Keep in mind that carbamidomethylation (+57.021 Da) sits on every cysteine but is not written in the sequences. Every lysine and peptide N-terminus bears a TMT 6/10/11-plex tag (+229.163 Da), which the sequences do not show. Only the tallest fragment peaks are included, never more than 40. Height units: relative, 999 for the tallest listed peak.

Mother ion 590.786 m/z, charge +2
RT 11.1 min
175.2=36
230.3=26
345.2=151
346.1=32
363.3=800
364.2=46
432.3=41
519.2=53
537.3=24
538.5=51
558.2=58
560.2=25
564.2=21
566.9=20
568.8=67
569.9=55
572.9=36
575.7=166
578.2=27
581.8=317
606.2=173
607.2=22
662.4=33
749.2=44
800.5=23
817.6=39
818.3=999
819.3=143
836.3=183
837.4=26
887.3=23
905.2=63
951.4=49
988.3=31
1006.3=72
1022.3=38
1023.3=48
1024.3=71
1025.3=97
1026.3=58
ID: DSSSPDSTR
Posterior probability: 0.99
Not ruled out: none
Modifications: only the fixed ones | Theoretical neutral mass: 1179.5570 Da | Cleavages seen: 7 of 8 | Source protein: SPATS2-like protein (Spats2l, Q91WJ7)
Peak labels: b6 = 818.3, y3 = 363.3, parent-H2O²⁺ = 581.8, y8 = 836.3, b4 = 606.2, b1 = 345.2, b8 = 1006.3, b7 = 905.2, y5-NH3 = 558.2, b3 = 519.2, y3 iso1 = 364.2, y7 = 749.2, b2 = 432.3, y1 = 175.2, y6 = 662.4, b8-H2O = 988.3, y8 iso1 = 837.4, b7-H2O = 887.3, b4 iso1 = 607.2

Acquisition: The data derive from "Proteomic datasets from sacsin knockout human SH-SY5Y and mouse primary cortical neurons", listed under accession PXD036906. In terms of species, the sample is from Mus musculus. The study asks how loss of sacsin, the protein mutated in the inherited cerebellar ataxia ARSACS, causes cellular deficits. Sacsin knockout and wild type human SH-SY5Y cells and mouse primary cortical neurons were profiled by proteome, phosphoproteome, kinome and surfaceome analyses. The single run here is a TMT-multiplexed primary neuron proteome search result that combines both genotypes. The protease used was trypsin. The method of fragmentation was CID. MS2 resolution: low (0.5 m/z tolerance).